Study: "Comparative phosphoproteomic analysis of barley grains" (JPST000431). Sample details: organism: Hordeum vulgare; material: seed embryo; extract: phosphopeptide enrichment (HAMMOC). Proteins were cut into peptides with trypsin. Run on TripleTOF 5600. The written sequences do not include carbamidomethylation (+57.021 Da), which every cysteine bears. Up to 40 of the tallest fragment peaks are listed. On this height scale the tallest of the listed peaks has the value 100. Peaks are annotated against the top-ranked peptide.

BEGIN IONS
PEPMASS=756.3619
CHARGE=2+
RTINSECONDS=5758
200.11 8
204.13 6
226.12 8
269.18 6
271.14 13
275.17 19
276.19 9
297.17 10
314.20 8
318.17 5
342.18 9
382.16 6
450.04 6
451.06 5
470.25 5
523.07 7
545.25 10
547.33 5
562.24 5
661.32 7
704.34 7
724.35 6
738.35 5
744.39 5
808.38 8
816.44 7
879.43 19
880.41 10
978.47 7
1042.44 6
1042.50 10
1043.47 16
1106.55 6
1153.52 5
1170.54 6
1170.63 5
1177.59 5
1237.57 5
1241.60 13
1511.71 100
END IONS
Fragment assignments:
m/z 204.13: y2
m/z 275.17: y3
m/z 808.38: y8
m/z 879.43: y9
m/z 1042.50: y10
m/z 1170.54: y11
m/z 1241.60: y12
m/z 200.11: b3
m/z 271.14: b4
m/z 342.18: b5
m/z 704.34: b8
m/z 1237.57: b13
m/z 744.39: y8-CH4SO
m/z 1106.55: y11-CH4SO
m/z 1153.52: y11-NH3
m/z 1177.59: y12-CH4SO
Possible peptides:
1. AGAAAQYAM[Oxidation]DTAVAGK [high, 99%]
Modified residues: oxidation on M9; Theoretical neutral mass: 1510.7086 Da; Cleavages seen: 8 of 15; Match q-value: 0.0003; Residues whose order the peaks leave open: A1-A3, M9-V13, G15-K16